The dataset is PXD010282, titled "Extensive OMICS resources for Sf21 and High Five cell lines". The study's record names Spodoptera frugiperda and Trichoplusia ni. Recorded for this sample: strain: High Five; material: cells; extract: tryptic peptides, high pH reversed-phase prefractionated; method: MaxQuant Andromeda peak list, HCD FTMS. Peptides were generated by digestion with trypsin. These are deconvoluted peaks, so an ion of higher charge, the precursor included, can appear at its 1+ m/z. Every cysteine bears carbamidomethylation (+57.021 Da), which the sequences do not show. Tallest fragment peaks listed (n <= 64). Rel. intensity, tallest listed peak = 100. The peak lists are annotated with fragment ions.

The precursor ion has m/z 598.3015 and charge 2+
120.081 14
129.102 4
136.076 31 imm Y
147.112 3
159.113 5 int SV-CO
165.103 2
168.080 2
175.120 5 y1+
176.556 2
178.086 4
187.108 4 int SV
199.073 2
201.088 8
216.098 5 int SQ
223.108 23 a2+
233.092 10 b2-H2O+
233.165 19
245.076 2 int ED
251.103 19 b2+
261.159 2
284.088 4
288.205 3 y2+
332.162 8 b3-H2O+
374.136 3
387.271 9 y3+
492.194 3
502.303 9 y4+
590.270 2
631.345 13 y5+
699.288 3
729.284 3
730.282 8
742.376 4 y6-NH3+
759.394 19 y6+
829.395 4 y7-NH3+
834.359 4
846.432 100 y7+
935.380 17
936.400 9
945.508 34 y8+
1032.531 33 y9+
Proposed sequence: YSVSQEDVLR (prob. 99%)
Mods: none | Molecular formula: C51H82N14O19 | Share of listed intensity explained: 74% | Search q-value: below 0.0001 | Stretches of unproven order: none